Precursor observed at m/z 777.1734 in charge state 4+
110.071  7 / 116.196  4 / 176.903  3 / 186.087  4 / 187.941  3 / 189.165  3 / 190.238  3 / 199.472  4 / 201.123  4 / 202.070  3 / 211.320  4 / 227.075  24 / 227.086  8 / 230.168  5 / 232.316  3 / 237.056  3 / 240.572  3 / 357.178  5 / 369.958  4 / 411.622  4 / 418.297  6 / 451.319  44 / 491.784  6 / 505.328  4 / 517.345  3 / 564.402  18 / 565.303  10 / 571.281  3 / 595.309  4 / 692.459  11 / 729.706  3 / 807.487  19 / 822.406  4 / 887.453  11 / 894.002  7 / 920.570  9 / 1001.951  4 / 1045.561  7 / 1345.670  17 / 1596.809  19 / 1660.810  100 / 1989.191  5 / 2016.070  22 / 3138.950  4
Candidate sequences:
  (tmtpro)-LSPATAHM(ox)TDLSDIGQNLLDQIK(tmtpro) (99%)
Modifications: a TMTpro tag on the N-terminus, oxidation on M8 and a TMTpro tag on K23
Calculated monoisotopic mass: 3104.6673 Da
Mass error: -0.9 ppm
Bond coverage: 12 of 22
Precursor neutral mass: 3104.664 Da
Order taken from the database: P3-H7, T9-D10, L11-D13, G15-L18
Peak assignments:
- 1660.810: b13
- 451.319: y1
- 807.487: y4
- 1596.809: b13-64
- 564.402: y2
- 1345.670: b10
- 887.453: b14^2
- 692.459: y3
- 565.303: b8^2
- 920.570: y5
- 110.071: immonium H
- 418.297: b1
- 491.784: b7^2
- 357.178: int LDQ
- 505.328: b2
- 201.123: int LS
- 186.087: int GQ

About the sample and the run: Peptides were produced with trypsin as the protease. Measured on Orbitrap Exploris 480. Where isotope peaks gave a fragment's charge, it was converted to its singly charged m/z.